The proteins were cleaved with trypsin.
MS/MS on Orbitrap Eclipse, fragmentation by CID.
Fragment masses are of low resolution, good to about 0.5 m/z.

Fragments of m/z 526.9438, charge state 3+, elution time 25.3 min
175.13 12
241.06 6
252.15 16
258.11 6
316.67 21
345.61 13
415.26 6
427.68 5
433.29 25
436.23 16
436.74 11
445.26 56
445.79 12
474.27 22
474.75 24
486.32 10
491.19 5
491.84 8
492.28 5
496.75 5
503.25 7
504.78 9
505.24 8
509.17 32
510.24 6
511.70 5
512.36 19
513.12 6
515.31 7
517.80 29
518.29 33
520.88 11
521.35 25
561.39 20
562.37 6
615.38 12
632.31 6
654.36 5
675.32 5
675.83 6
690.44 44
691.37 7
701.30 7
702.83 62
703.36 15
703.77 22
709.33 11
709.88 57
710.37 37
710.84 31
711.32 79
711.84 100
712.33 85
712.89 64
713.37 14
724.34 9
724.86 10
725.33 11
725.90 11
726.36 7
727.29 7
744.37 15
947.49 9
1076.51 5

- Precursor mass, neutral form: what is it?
  That works out to 1577.810 Da: (m/z − 1.00728) × 3.

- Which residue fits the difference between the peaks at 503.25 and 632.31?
  Observed 129.06, residue mass 129.04, matched to glutamate (E).

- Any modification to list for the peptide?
  Yes. Modification list: a TMTpro tag on the N-terminus.

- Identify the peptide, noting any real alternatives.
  {"[TMTpro]-QQEQEEATRR": "99%"}

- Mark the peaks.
  175.13: y1, 503.25: y4, 252.15: y4^2+, 632.31: y5, 316.67: y5^2+, 445.26: y7^2+, 433.29: b1, 561.39: b2, 690.44: b3, 947.49: b5, 474.27: b5^2+, 1076.51: b6, 702.83: b9^2+, 415.26: y3-NH3, 486.32: y4-NH3, 615.38: y5-NH3, 744.37: y6-NH3, 436.23: y7-H2O^2+, 521.35: precursor-H2O^3+, 562.37: b2 isotope, 691.37: b3 isotope

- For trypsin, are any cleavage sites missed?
  Missed after R9; count 1.

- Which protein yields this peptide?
  Signal recognition particle protein (ffh, A0A291QGU9), residues 476 to 485.